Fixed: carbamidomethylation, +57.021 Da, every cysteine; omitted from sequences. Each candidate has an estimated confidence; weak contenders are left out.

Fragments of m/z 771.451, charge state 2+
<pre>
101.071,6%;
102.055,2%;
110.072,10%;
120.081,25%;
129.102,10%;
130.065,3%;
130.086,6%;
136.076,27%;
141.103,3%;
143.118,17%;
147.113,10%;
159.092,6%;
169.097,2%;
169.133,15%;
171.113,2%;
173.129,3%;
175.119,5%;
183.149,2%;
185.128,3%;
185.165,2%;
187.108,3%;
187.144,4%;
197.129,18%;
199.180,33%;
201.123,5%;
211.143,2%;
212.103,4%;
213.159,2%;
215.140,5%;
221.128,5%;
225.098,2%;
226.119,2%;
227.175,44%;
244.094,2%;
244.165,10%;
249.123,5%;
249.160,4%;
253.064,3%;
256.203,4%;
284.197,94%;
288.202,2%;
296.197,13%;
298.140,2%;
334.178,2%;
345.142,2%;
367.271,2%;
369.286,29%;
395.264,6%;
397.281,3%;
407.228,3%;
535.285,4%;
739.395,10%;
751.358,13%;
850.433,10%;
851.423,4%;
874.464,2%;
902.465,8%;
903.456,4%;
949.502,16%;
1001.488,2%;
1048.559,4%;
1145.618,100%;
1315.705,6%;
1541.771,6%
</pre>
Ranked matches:
1) ILGIPVVVSEQYPK [0.99]
Modified residues: none
Elemental formula: C73H120N16O20
Backbone bonds with an ion: 11 of 13
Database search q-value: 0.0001
Neutral mass: 1540.887 Da
Stretches of unproven order: S9-E10
Annotation: 101.071 = Q immonium; 102.055 = E immonium; 129.102 = y1-H2O; 130.086 = y1-NH3; 136.076 = Y immonium; 143.118 = int LG-CO; 147.113 = y1; 169.097 = int VS-H2O; 169.133 = int PV-CO; 171.113 = int LG; 183.149 = int IP-CO; 187.108 = int VS; 197.129 = int PV; 199.180 = a2; 211.143 = int IP; 227.175 = b2; 244.165 = y2; 256.203 = a3; 284.197 = b3; 296.197 = int PVV; 345.142 = int SEQ; 369.286 = a4; 395.264 = int PVVV; 397.281 = b4; 407.228 = y3; 535.285 = y4; 751.358 = y6; 850.433 = y7; 949.502 = y8; 1048.559 = y9; 1145.618 = y10

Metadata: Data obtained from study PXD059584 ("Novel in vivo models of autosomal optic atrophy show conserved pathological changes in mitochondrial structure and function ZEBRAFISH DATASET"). The material is from Danio rerio. The sample: material: larval heads. Enzyme: trypsin. Spectra were acquired on Q Exactive. Note that fragments of known charge are reported as if singly charged.